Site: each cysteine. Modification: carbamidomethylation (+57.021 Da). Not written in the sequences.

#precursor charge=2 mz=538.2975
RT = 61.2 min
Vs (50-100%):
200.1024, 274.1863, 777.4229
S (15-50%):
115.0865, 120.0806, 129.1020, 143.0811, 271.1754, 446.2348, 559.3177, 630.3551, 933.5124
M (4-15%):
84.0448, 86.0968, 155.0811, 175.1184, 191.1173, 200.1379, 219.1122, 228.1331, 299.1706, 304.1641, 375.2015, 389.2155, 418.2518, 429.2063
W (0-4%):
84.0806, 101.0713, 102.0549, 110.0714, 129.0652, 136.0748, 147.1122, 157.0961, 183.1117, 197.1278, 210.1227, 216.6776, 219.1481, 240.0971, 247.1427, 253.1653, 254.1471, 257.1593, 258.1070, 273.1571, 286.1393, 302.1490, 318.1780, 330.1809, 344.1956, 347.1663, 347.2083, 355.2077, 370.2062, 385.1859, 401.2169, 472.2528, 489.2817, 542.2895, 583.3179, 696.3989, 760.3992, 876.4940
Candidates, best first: {"AAGVFAIGDVR": "secure"}
PTMs: none | Elemental formula: C48H78N14O14 | Calculated monoisotopic mass: 1074.5822 Da | Bonds covered: 9 of 10 | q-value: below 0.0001 | Protein match: Thioredoxin reductase (trxB, A0AAX1K1G8) | Protein's organism: Streptococcus mutans | Measured neutral mass: 1074.580 Da
Interpreted peaks: 86.0968 (imm. L/I) | 101.0713 (int(AG-CO)) | 115.0865 (a2) | 120.0806 (imm. F) | 129.0652 (int(AG)) | 129.1020 (int(GV-CO)) | 143.0811 (b2) | 157.0961 (int(GV)) | 175.1184 (y1) | 191.1173 (int(FA-CO)) | 200.1024 (b3) | 219.1122 (int(FA)) | 219.1481 (int(VF-CO)) | 228.1331 (int(AGV)) | 247.1427 (int(VF)) | 257.1593 (y2-NH3) | 271.1754 (a4) | 274.1863 (y2) | 286.1393 (int(IGD)) | 299.1706 (b4) | 304.1641 (int(GVF)) | 318.1780 (int(VFA)) | 375.2015 (int(AGVF)) | 389.2155 (y3) | 429.2063 (y4-NH3) | 446.2348 (b5) | 542.2895 (y5-NH3) | 559.3177 (y5) | 630.3551 (b7) | 760.3992 (y7-NH3) | 777.4229 (y7) | 876.4940 (y8) | 933.5124 (y9)

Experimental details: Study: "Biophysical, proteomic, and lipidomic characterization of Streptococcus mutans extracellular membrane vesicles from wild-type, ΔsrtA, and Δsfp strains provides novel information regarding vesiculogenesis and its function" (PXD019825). Sample organism: Streptococcus mutans serotype C. Sample details: material: cytoplasmic membrane; medium: Terleckyj defined medium; genotype: srtA deletion. Peptides were produced with trypsin as the protease. Instrument: Q Exactive HF.